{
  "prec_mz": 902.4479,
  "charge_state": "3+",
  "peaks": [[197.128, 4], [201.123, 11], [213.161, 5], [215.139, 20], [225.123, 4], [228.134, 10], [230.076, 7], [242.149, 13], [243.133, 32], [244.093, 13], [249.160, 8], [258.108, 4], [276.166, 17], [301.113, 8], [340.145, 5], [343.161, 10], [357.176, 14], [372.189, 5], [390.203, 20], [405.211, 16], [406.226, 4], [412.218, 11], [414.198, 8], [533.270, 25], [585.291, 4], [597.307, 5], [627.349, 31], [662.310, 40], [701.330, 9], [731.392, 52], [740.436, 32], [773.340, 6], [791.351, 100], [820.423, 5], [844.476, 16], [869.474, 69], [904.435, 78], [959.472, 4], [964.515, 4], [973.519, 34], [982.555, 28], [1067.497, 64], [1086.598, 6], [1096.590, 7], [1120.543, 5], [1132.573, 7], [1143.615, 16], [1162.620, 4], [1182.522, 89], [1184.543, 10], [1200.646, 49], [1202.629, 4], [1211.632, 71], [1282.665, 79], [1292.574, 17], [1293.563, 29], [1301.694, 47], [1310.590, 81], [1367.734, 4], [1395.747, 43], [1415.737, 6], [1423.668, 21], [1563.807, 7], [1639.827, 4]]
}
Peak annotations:
ion	m/z
y2	276.17
y3	405.21
y4	533.27
y5	662.31
y6	791.35
y7	904.44
y8	1067.50
y9	1182.52
y10	1310.59
y11	1423.67
b5	627.35
b6	740.44
b7	869.47
b8	982.56
b9	1096.59
b10	1211.63
b11	1282.67
b12	1395.75
y6-H2O	773.34
y10-H2O	1292.57
y10-NH3	1293.56
b10-H2O++	597.31
IE-CO internal	215.14
IE-H2O internal	225.12
LN internal	228.13
ND internal	230.08
LQ internal	242.15
IE internal	243.13
QD internal	244.09
EQ internal	258.11
NDA internal	301.11
LND internal	343.16
ELN internal	357.18
LNDA internal	414.20
Candidate: IRDIELELNDALQDYIEEQETR
Chance of being right: 99%
Mods: none | Elemental formula: C115H185N31O44 | Monoisotopic mass: 2704.3192 Da | Precursor mass error: +1.0 ppm | Intensity explained: 75% | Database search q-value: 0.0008 | Order not fixed by the main ion series: I1-E5, T21-R22

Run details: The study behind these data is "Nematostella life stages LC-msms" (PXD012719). Sample organism: Nematostella vectensis. The proteins had been digested by trypsin. Which instrument? Q Exactive. Fragment peaks have been charge-reduced to 1+ wherever their charge could be determined.